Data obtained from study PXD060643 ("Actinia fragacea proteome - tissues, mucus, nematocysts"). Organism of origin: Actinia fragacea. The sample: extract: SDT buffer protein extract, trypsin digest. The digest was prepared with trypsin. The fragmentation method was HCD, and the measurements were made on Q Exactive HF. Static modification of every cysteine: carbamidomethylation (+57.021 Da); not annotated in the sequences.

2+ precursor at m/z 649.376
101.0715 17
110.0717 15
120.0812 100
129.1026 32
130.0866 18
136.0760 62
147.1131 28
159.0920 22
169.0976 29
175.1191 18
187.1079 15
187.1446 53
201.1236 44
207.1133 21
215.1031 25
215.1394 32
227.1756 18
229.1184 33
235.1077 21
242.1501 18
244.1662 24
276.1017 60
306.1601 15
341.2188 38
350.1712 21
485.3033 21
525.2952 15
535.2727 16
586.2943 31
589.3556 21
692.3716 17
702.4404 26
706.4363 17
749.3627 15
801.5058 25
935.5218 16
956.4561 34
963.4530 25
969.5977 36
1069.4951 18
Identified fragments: none
Match: no confident match
Precursor neutral mass: 1296.737 Da